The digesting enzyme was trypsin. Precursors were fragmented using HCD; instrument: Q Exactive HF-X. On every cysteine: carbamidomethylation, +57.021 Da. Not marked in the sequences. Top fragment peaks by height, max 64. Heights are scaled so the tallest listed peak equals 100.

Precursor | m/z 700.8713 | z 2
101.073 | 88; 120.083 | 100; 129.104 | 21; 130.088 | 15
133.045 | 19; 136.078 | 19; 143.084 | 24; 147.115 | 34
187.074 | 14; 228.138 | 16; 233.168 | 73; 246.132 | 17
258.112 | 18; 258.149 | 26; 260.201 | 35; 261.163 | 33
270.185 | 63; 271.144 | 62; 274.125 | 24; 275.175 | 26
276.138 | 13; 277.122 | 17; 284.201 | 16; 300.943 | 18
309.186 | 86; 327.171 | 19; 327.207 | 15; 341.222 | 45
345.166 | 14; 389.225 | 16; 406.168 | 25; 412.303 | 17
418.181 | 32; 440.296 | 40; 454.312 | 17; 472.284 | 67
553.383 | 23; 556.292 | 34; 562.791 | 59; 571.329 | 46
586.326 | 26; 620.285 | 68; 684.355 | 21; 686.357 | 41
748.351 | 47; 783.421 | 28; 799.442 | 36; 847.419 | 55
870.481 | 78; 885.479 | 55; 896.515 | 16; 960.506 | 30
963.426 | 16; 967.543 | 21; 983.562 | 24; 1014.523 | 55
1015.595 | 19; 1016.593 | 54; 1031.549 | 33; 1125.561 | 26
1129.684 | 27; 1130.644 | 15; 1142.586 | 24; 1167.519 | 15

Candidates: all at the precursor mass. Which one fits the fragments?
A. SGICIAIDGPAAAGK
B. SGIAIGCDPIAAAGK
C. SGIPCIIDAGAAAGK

Result: A, SGICIAIDGPAAAGK. Matching the b and y ions to the spectrum gives 9 for A, 3 for B and 3 for C.

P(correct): 99%
Annotated peaks:
y1	147.115
y3	275.175
y7	571.329
y8	686.357
y9	799.442
y10	870.481
y11	983.562
b3	258.149
b4	418.181
y1-18	129.104
y1-17	130.088
C(cam) immonium	133.045